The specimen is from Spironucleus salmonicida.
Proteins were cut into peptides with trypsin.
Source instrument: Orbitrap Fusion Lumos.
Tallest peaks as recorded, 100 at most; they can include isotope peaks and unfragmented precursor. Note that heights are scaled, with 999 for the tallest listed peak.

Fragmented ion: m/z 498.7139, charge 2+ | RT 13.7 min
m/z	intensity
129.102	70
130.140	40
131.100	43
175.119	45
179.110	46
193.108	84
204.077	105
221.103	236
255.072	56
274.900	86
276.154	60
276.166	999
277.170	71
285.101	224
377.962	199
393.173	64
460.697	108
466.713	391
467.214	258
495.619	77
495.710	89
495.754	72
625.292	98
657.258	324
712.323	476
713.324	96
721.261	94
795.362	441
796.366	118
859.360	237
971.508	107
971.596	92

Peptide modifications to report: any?
Yes - oxidation on M2.

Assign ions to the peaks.
175.119 y1 | 276.166 y2 | 625.292 y5 | 712.323 y6 | 859.360 y7 | 285.101 b2 | 721.261 b6 | 795.362 y7-64 | 221.103 b2-64 | 657.258 b6-64 | 466.713 precursor-64^2 | 277.170 y2 iso1 | 467.214 precursor-64^2 iso1 | 713.324 y6 iso1 | 796.366 y7-64 iso1

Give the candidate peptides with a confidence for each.
HM[+15.9949]SSFDTR
Confidence: 99%